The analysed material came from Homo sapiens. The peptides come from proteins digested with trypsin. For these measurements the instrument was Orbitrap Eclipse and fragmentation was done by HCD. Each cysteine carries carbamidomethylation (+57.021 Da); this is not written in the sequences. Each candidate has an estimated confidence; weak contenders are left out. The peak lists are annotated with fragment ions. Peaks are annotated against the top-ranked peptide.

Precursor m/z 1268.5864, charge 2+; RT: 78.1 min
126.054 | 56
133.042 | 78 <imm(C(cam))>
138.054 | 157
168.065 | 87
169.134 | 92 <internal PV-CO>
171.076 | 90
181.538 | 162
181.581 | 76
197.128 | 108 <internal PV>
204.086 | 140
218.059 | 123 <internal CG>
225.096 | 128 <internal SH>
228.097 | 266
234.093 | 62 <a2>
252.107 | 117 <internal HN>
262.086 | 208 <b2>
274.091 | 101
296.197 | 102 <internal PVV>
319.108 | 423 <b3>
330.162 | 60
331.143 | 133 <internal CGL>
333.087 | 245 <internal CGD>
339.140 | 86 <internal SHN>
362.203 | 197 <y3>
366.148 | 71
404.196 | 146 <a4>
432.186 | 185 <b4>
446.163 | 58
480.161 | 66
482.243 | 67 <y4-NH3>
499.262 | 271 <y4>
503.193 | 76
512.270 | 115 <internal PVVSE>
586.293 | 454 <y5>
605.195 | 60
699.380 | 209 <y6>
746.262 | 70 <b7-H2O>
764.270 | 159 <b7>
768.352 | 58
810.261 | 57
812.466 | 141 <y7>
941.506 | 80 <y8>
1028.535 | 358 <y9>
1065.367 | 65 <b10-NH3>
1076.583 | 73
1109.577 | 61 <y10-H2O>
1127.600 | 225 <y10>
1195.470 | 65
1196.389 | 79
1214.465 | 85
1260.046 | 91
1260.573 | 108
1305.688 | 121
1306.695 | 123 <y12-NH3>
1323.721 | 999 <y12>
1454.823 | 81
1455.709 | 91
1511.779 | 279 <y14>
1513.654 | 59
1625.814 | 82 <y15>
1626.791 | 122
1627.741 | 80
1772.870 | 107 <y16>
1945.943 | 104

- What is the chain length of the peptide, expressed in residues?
  Residues: 23.

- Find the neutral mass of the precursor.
  2535.158 Da = 2 × (m/z − 1.00728).

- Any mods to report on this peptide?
  No, none.

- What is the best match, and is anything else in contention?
  1. TCGLCGDFNGMPVVSELLSHNTK - 99%

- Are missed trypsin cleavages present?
  Missed cleavages: none.

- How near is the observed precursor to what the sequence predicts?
  By calculation the m/z is 1268.5851, which means an error of +1.0 ppm.